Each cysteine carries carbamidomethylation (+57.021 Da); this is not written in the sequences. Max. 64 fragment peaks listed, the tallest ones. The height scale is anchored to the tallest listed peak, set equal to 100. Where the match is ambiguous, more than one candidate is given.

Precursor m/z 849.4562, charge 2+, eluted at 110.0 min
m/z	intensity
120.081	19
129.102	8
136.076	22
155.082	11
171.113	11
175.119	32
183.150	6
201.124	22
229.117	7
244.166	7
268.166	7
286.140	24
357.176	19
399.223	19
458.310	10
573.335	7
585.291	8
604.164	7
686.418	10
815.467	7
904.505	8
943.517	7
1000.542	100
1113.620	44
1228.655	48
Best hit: ADLGLDIGQEIDAVIR
Confidence: 99%
Molecular formula: C73H124N20O26 | Matched intensity: 80% | Backbone bonds with an ion: 10 of 15 | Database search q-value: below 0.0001 | Precursor neutral mass: 1696.898 Da | Order not shown by the fragments: A1-G4, A13-I15
Fragment assignments: {"int. LG": 171.113, "y1": 175.119, "int. DL-CO": 201.124, "int. DL": 229.117, "int. DLG": 286.140, "b4": 357.176, "int. DLGL": 399.223, "y4": 458.310, "y5": 573.335, "b6": 585.291, "y6": 686.418, "y7": 815.467, "y8": 943.517, "y9": 1000.542, "y10": 1113.620, "y11": 1228.655}

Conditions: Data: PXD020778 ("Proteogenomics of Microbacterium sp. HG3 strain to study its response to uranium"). In terms of species, the sample is from Microbacterium sp. Proteins were digested with trypsin. Instrument = Q Exactive HF.